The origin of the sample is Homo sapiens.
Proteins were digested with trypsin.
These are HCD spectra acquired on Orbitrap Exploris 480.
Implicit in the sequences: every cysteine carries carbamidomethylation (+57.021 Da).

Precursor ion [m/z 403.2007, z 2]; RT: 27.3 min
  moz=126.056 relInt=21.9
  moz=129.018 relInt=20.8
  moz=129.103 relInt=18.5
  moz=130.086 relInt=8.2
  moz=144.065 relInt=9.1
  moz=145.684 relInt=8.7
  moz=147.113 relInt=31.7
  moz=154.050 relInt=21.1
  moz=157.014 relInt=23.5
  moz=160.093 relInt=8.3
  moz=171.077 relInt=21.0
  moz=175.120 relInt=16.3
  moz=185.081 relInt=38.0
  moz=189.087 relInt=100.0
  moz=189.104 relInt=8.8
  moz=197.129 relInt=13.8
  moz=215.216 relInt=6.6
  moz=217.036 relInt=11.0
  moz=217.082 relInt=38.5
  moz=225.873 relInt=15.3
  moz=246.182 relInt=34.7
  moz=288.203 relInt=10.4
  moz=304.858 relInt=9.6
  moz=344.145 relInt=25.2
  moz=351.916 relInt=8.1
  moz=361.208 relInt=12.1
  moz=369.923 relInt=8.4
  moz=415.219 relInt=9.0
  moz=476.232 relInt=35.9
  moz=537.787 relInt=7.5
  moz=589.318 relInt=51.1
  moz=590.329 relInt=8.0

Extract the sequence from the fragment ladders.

The precursor appears at m/z 403.2007 with charge 2+; its neutral mass is 804.387 Da.

For the y series, read from the C-terminus and start from water plus a proton (19.018):
y1 147.113: +128.095 = K
y2 246.182: +99.069 = V
y3 361.208: +115.026 = tentatively D
y4 476.232: +115.024 = D
y5 589.318: +113.086 = L/I
Intact peptide (MH+) less the final y ion: 216.08 = perhaps D + T, or E + S (order unknown)

Sequence with mass gaps: [gap 216.08]LD[gap 115.026]VK. L = Leu or Ile.

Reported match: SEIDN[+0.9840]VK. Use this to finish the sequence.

- SE: calculated 216.075, observed 216.08
- N[+0.9840]: calculated 115.027, observed 115.026
The peptide's calculated mass is 804.387 Da.

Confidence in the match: 0.99
Peak assignments:
a2 189.087
y5 589.318
b2 217.082
y4 476.232
y2 246.182
y1 147.113
internal IDN[+0.9840] 344.145
y1-H2O 129.103
y3 361.208
y1-NH3 130.086